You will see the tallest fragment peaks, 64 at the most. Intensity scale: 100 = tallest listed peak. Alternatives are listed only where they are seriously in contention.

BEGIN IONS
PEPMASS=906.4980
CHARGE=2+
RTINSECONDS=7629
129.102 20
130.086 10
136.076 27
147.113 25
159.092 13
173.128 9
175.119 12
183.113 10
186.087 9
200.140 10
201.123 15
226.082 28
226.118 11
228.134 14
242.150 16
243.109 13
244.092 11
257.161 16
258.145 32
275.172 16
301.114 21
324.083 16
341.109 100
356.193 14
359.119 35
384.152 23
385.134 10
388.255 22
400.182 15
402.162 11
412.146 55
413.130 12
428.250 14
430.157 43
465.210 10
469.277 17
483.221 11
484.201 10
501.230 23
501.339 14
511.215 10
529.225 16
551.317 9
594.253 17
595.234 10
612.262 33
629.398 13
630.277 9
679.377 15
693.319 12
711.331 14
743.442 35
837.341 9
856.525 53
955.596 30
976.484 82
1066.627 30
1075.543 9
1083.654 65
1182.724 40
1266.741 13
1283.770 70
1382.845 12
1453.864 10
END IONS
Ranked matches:
  ENDAVTVQVLNQLIQK: confident
Modifications: none; Theoretical neutral mass: 1810.9789 Da; Share of listed intensity explained: 78%; Protein match: Vacuolar protein sorting-associated protein 35 (vps35, A0A8P4KKY5)
Ion assignments:
  147.113 y_1
  275.172 y_2
  388.255 y_3
  501.339 y_4
  629.398 y_5
  743.442 y_6
  856.525 y_7
  955.596 y_8
  1083.654 y_9
  1182.724 y_10
  1283.770 y_11
  1382.845 y_12
  1453.864 y_13
  244.092 b_2
  359.119 b_3
  430.157 b_4
  529.225 b_5
  630.277 b_6
  129.102 y_1-H2O
  130.086 y_1-NH3
  257.161 y_2-H2O
  258.145 y_2-NH3
  1066.627 y_9-NH3
  1266.741 y_11-NH3
  226.082 b_2-H2O
  341.109 b_3-H2O
  412.146 b_4-H2O
  413.130 b_4-NH3
  511.215 b_5-H2O
  612.262 b_6-H2O
  711.331 b_7-H2O
  402.162 a_4
  501.230 a_5
  173.128 int. VT-CO
  183.113 int. VT-H2O
  200.140 int. VQ-CO
  201.123 int. VT
  228.134 int. VQ
  242.150 int. QL
  243.109 int. NQ
  301.114 int. NDA
  356.193 int. LNQ
  400.182 int. NDAV
  428.250 int. VTVQ
  469.277 int. LNQL

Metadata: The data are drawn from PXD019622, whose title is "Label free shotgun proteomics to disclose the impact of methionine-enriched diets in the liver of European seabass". This sample is of Dicentrarchus labrax origin. Sample conditions: material: liver; time: 85 days of feeding. The digest was prepared with trypsin. The spectra were recorded on Q Exactive.